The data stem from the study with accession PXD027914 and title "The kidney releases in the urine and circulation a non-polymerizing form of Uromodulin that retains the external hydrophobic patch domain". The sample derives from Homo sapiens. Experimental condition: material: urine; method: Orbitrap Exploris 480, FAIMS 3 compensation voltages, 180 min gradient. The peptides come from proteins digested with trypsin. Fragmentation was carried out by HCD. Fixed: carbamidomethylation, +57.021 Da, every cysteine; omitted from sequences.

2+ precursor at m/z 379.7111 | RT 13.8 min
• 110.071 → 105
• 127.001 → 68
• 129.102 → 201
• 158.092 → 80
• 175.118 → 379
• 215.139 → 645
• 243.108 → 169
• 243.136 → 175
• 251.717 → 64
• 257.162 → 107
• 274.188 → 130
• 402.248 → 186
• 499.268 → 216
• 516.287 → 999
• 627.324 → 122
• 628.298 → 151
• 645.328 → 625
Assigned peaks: y1-NH3 (158.092), y1 (175.118), a2 (215.139), NGA internal (243.108), b2 (243.136), y2-NH3 (257.162), y2 (274.188), y4 (402.248), y5-NH3 (499.268), y5 (516.287), y6-H2O (627.324), y6-NH3 (628.298), y6 (645.328)
Sequence: LENGAVR
Certainty: 99%
Bonds covered: 5 of 6
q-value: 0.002
Source protein: Beta-2-glycoprotein 1 (APOH, P02749)
Neutral mass: 757.408 Da